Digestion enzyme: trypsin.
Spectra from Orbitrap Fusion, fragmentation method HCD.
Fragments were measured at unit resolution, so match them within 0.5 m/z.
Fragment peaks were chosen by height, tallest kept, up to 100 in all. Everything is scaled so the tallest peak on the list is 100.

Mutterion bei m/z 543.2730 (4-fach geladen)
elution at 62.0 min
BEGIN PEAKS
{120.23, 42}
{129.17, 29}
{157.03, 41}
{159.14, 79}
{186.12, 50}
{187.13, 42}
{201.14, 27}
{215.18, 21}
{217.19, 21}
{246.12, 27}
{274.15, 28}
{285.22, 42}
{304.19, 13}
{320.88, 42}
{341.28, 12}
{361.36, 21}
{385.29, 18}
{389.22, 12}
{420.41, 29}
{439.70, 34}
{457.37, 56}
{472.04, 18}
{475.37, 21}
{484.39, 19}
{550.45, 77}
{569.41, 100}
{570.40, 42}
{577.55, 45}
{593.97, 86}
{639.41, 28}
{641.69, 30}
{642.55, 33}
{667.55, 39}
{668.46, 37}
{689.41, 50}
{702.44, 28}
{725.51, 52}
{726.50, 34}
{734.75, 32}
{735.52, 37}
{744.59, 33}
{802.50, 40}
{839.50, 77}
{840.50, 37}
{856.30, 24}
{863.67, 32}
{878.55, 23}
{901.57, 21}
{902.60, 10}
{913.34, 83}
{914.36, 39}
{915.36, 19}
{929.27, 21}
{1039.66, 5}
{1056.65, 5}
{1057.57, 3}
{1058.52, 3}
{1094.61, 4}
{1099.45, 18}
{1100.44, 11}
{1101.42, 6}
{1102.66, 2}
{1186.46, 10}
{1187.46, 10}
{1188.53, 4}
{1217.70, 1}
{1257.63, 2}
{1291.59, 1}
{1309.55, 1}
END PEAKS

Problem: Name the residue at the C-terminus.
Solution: R (arginine).

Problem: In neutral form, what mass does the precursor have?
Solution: It is 2169.063 Da, since (m/z − 1.00728) × 4 gives that value.

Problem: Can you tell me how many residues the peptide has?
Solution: Its length is 18 residues.

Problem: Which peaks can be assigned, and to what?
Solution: 839.50 (y7), 420.41 (y7^2), 1039.66 (y9 +SL), 577.55 (y10^2 +N), 385.29 (y10^3), 641.69 (y11^2 +E), 863.67 (y14^2 +EQW), 929.27 (y15^2 +M), 201.14 (b2 +VT), 157.03 (y1-H2O), 702.44 (y6 or b6), 734.75 (y12^2 or b12^2), 159.14 (W immonium), 840.50 (y7 isotope)

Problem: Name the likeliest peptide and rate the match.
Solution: VTLMEQWENSLHGLDKNR
Chance of being right: 0.99